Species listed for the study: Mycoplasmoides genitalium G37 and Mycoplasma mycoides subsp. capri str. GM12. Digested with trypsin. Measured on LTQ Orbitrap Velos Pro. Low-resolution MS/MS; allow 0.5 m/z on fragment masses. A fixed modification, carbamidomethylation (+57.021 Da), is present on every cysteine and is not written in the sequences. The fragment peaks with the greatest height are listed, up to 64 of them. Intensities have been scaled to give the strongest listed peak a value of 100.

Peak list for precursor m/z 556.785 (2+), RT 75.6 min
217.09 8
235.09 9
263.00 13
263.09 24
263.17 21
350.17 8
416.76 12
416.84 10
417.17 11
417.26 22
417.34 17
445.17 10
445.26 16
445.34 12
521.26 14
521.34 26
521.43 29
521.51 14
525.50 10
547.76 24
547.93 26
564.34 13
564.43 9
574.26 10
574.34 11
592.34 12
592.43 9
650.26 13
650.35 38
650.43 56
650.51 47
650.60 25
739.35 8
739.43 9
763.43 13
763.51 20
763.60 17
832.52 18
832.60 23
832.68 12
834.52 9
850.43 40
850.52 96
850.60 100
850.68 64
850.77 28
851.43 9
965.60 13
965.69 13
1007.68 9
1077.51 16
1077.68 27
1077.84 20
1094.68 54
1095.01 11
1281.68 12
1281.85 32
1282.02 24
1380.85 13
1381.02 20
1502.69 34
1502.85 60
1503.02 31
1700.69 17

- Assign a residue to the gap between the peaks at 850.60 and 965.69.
  The observed gap, 115.09, agrees with the residue mass of aspartate (D), 115.03.

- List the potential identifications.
  FDSLEFLNK (secure)

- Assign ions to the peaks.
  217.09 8 ?
235.09 9 a2
263.00 13 ?
263.09 24 b2
263.17 21 ?
350.17 8 b3
416.76 12 ?
416.84 10 ?
417.17 11 ?
417.26 22 ?
417.34 17 ?
445.17 10 ?
445.26 16 b4-H2O
445.34 12 ?
521.26 14 ?
521.34 26 ?
521.43 29 y4
521.51 14 ?
525.50 10 ?
547.76 24 ?
547.93 26 parent-H2O 2+
564.34 13 a5
564.43 9 ?
574.26 10 ?
574.34 11 b5-H2O
592.34 12 b5
592.43 9 ?
650.26 13 ?
650.35 38 ?
650.43 56 y5
650.51 47 ?
650.60 25 ?
739.35 8 ?
739.43 9 b6
763.43 13 ?
763.51 20 y6
763.60 17 ?
832.52 18 ?
832.60 23 y7-H2O
832.68 12 ?
834.52 9 b7-H2O
850.43 40 ?
850.52 96 ?
850.60 100 y7
850.68 64 ?
850.77 28 ?
851.43 9 ?
965.60 13 ?
965.69 13 y8
1007.68 9 ?
1077.51 16 ?
1077.68 27 ?
1077.84 20 ?
1094.68 54 ?
1095.01 11 ?
1281.68 12 ?
1281.85 32 ?
1282.02 24 ?
1380.85 13 ?
1381.02 20 ?
1502.69 34 ?
1502.85 60 ?
1503.02 31 ?
1700.69 17 ?

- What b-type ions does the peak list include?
  b2, b3, b5 and b6.

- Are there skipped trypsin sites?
  Zero.

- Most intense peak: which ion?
  m/z 850.60: y7, the last 7 residues (SLEFLNK), charge 1+.